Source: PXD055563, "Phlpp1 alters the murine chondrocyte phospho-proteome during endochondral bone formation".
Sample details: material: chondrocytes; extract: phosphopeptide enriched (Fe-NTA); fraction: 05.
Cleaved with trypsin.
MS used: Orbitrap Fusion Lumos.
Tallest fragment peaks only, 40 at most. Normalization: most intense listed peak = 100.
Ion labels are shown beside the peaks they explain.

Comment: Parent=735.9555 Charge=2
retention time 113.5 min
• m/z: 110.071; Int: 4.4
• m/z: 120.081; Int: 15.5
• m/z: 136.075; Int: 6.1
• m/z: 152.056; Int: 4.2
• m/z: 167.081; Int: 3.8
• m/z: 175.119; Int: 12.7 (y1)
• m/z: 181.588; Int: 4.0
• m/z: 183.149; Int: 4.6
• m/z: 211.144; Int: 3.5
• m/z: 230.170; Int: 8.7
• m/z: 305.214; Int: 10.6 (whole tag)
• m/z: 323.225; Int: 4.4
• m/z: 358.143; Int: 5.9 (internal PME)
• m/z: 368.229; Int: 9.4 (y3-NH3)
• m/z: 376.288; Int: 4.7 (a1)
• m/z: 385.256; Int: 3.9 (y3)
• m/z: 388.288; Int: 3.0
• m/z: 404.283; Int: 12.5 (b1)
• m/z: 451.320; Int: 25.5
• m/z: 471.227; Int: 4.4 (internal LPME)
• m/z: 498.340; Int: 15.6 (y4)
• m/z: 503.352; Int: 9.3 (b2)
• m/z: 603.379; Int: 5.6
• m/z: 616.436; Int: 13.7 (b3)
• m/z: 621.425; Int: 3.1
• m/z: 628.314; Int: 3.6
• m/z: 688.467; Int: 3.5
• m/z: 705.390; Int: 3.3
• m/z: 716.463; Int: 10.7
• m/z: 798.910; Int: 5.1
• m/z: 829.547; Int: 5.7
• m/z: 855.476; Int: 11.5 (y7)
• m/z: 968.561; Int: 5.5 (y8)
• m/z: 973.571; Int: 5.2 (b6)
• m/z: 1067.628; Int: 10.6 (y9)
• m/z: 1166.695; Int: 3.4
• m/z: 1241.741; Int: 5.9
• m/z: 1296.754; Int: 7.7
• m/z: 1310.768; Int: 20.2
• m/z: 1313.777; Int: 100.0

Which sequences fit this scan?
1) [TMTpro]-VVLPMELPIR, 99%

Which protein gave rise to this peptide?
Cytochrome c oxidase subunit 2 (Mtco2, P00405), residues 142 to 151; it is shared, with other genes numbering 1.

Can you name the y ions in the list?
y1, y3, y4, y7, y8 and y9.

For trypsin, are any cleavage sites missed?
It has none.

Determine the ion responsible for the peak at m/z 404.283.
What appears at m/z 404.283 is b1, namely the first residue (V), charge 1+.